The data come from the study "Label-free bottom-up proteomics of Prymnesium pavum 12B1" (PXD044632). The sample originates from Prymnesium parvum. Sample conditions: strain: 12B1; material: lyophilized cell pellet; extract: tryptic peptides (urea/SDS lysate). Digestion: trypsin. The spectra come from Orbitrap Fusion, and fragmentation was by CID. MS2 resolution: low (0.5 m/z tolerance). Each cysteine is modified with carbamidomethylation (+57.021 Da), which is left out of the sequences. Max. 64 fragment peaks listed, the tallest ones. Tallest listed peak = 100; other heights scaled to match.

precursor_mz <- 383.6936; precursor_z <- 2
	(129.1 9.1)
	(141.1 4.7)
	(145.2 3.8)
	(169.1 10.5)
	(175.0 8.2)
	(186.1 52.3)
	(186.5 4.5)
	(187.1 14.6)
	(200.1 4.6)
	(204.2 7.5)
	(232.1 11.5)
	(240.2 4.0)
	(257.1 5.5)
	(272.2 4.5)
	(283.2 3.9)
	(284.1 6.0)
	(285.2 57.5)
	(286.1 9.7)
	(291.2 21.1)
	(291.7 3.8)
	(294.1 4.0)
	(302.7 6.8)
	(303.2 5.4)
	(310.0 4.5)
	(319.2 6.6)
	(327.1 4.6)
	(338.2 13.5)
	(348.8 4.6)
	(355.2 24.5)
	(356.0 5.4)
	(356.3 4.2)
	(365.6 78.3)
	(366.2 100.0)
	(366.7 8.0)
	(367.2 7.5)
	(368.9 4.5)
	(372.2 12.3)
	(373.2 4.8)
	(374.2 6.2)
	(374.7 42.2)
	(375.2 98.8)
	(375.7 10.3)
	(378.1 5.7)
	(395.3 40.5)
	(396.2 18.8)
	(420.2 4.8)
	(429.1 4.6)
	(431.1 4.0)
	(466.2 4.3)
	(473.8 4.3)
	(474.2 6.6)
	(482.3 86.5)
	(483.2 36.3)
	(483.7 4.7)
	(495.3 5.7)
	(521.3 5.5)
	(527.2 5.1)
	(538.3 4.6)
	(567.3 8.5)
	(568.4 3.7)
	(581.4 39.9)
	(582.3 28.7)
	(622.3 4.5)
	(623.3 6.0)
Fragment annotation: {"175.0": "y1", "232.1": "y2", "395.3": "y3", "482.3": "y4", "581.4": "y5", "291.2": "y5²⁺", "186.1": "b2", "285.2": "b3", "372.2": "b4", "169.1": "b2-NH3", "355.2": "b4-NH3", "374.7": "p-H2O²⁺", "483.2": "y4 M+1"}
Candidate: ANVSYGR
Certainty: secure
Could also be: none
Modifications: none
Matched intensity: 43%
Bond coverage: 5 of 6
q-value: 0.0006
From protein: E1 ubiquitin-activating enzyme (AB1Y20_007179, A0AB34IWQ4)
Location: 316-322
Protein's organism: Prymnesium parvum
Observed mass: 765.373 Da
Residues the ladder does not order: A1-N2